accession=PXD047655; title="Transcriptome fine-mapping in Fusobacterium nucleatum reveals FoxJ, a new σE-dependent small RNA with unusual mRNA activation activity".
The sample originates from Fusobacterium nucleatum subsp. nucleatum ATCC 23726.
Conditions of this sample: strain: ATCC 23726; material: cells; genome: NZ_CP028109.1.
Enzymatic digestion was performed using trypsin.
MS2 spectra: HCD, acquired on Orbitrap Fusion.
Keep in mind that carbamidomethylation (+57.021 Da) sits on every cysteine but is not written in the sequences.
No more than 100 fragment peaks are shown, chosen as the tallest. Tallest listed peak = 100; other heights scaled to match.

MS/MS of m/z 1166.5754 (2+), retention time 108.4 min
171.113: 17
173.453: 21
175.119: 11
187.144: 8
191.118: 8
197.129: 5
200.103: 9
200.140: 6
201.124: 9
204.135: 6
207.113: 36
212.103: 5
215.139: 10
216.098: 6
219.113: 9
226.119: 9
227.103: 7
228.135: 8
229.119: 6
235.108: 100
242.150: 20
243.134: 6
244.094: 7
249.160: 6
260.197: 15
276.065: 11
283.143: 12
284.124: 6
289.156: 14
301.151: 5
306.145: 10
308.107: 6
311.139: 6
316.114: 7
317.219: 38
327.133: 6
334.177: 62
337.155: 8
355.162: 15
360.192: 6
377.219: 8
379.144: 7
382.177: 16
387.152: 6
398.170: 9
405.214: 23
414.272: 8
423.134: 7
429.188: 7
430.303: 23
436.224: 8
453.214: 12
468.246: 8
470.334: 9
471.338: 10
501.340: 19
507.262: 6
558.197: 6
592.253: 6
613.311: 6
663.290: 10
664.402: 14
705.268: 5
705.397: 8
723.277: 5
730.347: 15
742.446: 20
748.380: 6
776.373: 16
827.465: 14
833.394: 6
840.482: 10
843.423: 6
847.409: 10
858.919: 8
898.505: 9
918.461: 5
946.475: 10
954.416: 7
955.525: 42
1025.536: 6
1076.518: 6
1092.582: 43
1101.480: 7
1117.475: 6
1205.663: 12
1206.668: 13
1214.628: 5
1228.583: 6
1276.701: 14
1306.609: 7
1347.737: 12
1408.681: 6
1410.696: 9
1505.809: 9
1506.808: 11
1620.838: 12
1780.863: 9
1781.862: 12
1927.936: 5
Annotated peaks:
- int. AV, 171.113
- int. AF-CO, 191.118
- a2, 207.113
- int. AF, 219.113
- b2, 235.108
- int. AVA, 242.150
- y2, 260.197
- int. CN[Deamidated], 276.065
- int. GTAA, 301.151
- int. FC, 308.107
- y3, 317.219
- int. YY, 327.133
- b3, 334.177
- a4, 377.219
- int. AFC, 379.144
- int. AYY, 398.170
- b4, 405.214
- int. FCN[Deamidated], 423.134
- int. HGAY, 429.188
- y4, 430.303
- y5, 501.340
- y6, 664.402
- y7, 827.465
- y8, 898.505
- y9, 955.525
- y10, 1092.582
- y11, 1205.663
- y11 iso1, 1206.668
- y12, 1276.701
- y13, 1347.737
- y15, 1505.809
- y15 iso1, 1506.808
- y16, 1620.838
- y17, 1780.863
- y17 iso1, 1781.862
- y18, 1927.936
First choice: YAVAFCN[Deamidated]GTAALHGAYYALGLK, probability 98%
Theoretical neutral mass: 2331.1358 Da
Error: +0.2 ppm
Intensity explained: 56%
Protein match: UDP-4-keto-6-deoxy-N-acetylglucosamine 4-aminotransferase (pseC, D5RFF7)
Organism: Fusobacterium nucleatum
Measured neutral mass: 2331.136 Da
Residues whose order the peaks leave open: Y1-A2, G8-T9, L21-K22